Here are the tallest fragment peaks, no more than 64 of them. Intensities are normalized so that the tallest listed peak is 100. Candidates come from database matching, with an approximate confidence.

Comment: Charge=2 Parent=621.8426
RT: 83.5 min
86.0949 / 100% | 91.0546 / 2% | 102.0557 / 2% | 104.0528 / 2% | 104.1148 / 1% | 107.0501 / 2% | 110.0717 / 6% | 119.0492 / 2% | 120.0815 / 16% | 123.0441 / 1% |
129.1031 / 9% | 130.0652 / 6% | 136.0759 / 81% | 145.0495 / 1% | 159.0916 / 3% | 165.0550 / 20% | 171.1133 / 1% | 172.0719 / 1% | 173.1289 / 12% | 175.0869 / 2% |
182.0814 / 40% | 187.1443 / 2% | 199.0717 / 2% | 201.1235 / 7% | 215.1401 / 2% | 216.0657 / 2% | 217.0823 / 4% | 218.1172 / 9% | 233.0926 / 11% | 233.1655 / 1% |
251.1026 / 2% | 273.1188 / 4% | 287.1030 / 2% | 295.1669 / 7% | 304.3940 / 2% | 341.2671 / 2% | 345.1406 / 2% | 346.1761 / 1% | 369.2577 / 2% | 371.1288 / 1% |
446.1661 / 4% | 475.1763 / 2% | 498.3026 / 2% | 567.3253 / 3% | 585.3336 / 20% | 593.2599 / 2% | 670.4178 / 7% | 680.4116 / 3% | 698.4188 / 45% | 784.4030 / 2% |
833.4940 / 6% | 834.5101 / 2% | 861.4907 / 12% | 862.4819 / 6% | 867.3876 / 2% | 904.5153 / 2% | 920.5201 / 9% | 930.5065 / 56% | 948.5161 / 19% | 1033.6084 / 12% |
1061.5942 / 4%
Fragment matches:
ion	m/z
y1	182.08
y2	295.17
b3	369.26
b4	498.30
b5	585.33
b6	698.42
b7	861.49
b8	948.52
b9	1061.59
b5-H2O	567.33
b6-H2O	680.41
b8-H2O	930.51
a3	341.27
a8	920.52
a9	1033.61
internal SI-CO	173.13
internal ES-H2O	199.07
internal SI	201.12
internal ES	217.08
internal YS-H2O	233.09
internal YS	251.10
L/I immonium	86.09
E immonium	102.06
Y immonium	136.08
Sequence: RVLESIYSLY
Reliability: almost certain, 99%
PTMs: none
Monoisotopic mass: 1241.6656 Da
Share of listed intensity explained: 77%
Cleavages seen: 7 of 9
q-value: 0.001
Source protein: LanC-like protein 3 (LANCL3, Q6ZV70)
Location: 383-392
Organism: Homo sapiens
Neutral mass: 1241.671 Da
Residues the ladder does not order: R1-L3

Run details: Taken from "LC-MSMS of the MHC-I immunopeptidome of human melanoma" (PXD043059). Species: Homo sapiens. Conditions of this sample: extract: MHC class I immunoprecipitated peptides. Undigested sample; no protease applied. Source instrument: orbitrap.